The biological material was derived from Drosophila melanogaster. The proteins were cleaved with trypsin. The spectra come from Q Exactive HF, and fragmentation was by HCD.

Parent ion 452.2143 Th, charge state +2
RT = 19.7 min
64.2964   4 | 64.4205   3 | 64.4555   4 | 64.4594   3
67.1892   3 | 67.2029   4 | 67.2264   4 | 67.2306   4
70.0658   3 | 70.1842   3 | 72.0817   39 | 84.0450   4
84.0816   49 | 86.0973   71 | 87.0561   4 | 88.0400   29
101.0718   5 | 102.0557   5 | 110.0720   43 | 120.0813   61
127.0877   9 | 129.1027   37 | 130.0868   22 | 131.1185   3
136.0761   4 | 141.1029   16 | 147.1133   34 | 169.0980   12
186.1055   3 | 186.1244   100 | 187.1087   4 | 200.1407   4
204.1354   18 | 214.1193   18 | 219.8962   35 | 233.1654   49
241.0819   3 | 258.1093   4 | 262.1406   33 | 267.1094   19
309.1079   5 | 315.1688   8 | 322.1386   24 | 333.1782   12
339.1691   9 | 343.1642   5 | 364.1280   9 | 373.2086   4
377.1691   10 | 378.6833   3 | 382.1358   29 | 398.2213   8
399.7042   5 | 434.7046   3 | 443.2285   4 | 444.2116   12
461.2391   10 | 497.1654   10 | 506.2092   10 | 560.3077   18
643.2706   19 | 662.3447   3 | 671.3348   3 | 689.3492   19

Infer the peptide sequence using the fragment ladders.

A precursor at m/z 452.2143 with charge 2+ means a neutral mass of 902.414 Da.

The y ladder begins at 19.018 (water plus a proton) and is read from the C-terminus:
y1 147.1133: +128.0955 = K
y2 262.1406: +115.0273 = D
y3 377.1691: +115.0285 = D
y4 506.2092: +129.0401 = E
y5 643.2706: +137.0614 = H
Mass difference, last y ion to MH+: 260.15 = possibly F + L/I

Putting the steps together: [260.15 Da]HEDDK. This is not a full sequence.

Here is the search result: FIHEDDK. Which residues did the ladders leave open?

260.15 = FI (calculated 260.152)
The peptide's calculated mass is 902.413 Da.

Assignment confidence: very strong, 99%
Annotation:
- immonium E-H2O, 84.0450
- immonium K-NH3, 84.0816
- immonium L/I, 86.0973
- immonium D, 88.0400
- immonium E, 102.0557
- immonium H, 110.0720
- immonium F, 120.0813
- y1-H2O, 129.1027
- y1-NH3, 130.0868
- y1, 147.1133
- a2, 233.1654
- y2, 262.1406
- y5++, 322.1386
- int HED-H2O, 364.1280
- y3, 377.1691
- y6++, 378.6833
- int HED, 382.1358
- b3, 398.2213
- int HEDD, 497.1654
- y4, 506.2092
- y5, 643.2706
Probable co-eluting peptide: NVEVQEGK (2+, m/z 451.73): y2 204.1354, b2 214.1193, y3 333.1782, b3 343.1642, y4 461.2391, y5 560.3077, y6 689.3492